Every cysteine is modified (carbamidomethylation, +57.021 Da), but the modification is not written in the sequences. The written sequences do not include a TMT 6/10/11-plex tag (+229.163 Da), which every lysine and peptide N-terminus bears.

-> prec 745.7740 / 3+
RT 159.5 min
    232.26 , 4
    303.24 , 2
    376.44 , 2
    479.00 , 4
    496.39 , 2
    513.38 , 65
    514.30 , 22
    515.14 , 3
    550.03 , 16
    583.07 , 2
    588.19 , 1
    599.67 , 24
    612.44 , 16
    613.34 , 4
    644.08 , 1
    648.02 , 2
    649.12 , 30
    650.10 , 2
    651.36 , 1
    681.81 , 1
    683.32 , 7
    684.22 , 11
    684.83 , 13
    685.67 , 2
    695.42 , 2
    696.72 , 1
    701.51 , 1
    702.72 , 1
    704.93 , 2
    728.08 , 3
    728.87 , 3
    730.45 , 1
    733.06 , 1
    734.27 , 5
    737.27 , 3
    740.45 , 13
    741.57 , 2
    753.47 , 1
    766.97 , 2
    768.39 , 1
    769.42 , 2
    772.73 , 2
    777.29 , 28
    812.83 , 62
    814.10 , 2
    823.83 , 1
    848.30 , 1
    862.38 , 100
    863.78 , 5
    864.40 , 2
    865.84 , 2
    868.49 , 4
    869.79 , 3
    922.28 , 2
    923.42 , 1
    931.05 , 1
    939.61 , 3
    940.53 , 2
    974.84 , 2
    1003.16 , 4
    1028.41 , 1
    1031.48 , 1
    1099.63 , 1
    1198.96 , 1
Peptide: LTADAALAAAVVAQGAVPLAGR (firm)
Formula: C96[13C]4H172N27[15N]O29
Monoisotopic mass: 2234.2950 Da
Bond coverage: 10 of 21
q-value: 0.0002
Observed mass: 2234.300 Da
Interpreted peaks:
b17++	862.38
y5	513.38
b16++	812.83
b12++	649.12
b15++	777.29
b11++	599.67
y5 M+1	514.30
y6	612.44
b10++	550.03
b13++	684.83
y8	740.45
y9	868.49
y6 M+1	613.34
y2	232.26
y10	939.61
y5-NH3	496.39
y3	303.24
y8 M+1	741.57
y10 M+1	940.53

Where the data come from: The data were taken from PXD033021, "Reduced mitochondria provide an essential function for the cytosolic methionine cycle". Species: Paratrimastix pyriformis. The study maps the subcellular proteome of the free-living anaerobic flagellate Paratrimastix pyriformis, which has reduced mitochondria, using LOPIT. Differential centrifugation fractions were TMT-labelled, pooled into one multiplex and split into high-pH reversed-phase fractions, to assign proteins to organelles including those of one-carbon folate metabolism. Conditions of this sample: material: cells; tmt channels: differential centrifugation subcellular fractions (LOPIT). The enzyme used for digestion was trypsin. Instrument and fragmentation method: Orbitrap Fusion, CID. Fragments were measured at unit resolution, so match them within 0.5 m/z.